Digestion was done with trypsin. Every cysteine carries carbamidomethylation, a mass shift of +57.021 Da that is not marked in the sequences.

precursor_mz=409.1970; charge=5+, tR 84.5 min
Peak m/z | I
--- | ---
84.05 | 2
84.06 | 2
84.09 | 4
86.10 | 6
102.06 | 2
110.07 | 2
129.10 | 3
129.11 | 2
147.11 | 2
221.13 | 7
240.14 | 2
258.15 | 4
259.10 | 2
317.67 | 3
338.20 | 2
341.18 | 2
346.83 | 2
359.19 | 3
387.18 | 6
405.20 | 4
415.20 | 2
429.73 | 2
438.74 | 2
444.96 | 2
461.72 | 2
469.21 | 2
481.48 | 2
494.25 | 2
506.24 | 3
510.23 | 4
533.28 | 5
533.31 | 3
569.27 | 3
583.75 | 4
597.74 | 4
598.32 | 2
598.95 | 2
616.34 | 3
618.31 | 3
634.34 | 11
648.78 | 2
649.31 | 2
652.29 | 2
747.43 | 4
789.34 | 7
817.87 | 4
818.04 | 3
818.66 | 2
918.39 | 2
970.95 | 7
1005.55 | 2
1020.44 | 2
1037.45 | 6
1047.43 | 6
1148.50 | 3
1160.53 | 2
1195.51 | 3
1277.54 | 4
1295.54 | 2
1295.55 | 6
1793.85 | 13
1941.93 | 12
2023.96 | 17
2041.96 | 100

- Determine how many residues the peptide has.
  It contains 16 residues.

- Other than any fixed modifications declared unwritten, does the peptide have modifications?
  No modifications to list.

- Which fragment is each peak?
  110.07 Imm-H, 147.11 y1, 221.13 a2, 258.15 y2-H2O, 317.67 y5++, 359.19 int(TKE), 387.18 y3-H2O, 405.20 y3, 429.73 y7-H2O++, 438.74 y7++, 461.72 b7++, 494.25 y8-H2O++, 510.23 b8-H2O++, 583.75 b9++, 634.34 y5, 747.43 y6, 970.95 y15++, 1020.44 b8-NH3, 1037.45 b8, 1148.50 b9-H2O, 1277.54 b10-H2O, 1295.54 b10, 1793.85 y14, 2041.96 prec

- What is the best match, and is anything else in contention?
  TFHQRHDDEEITKEEK
Conf.: very strong
Alternative assignments: none close

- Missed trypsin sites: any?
  The missed-cleavage count is 2, with no cut after R5 and K13.

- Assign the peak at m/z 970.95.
  The peak at m/z 970.95 is the ion y15++, which here means the last 15 residues (FHQRHDDEEITKEEK), charge 2+.

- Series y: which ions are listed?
  y1, y3, y5, y6, y7, y14 and y15.

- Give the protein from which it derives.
  Cag pathogenicity island protein 17 (cag17, A0A2Z5W510, Helicobacter pylori), residues 47 to 62 (shared; other genes: 1).